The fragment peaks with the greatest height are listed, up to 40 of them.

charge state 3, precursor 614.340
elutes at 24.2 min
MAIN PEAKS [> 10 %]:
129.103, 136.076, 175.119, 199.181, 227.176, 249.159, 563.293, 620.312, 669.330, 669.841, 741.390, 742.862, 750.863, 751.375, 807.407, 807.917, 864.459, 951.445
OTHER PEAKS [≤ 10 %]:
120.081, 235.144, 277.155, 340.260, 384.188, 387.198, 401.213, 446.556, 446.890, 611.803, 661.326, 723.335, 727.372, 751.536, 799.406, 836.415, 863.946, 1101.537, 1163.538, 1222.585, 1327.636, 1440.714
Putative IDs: {"ILLVAKREVEN(deam)SEDPK": "very weak", "ILLRQC(cam)WNSKPRNR": "very weak"}
More than one peptide fits the precursor and some of the fragments.
Precursor neutral mass: 1839.998 Da
Explained peaks (top candidate): 129.103: y1-H2O, 199.181: a2, 227.176: b2, 340.260: b3, 742.862: y13-NH3²⁺, 751.375: y13²⁺, 799.406: y14-NH3²⁺, 807.917: y14²⁺, 864.459: y15²⁺

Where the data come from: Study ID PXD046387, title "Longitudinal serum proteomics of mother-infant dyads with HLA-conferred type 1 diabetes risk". Species sampled: Homo sapiens. The sample: material: cord blood serum; clinical group: HLA-conferred type 1 diabetes risk; time: birth. Proteolysis was carried out with trypsin. Run on Q Exactive HF, fragmented with HCD.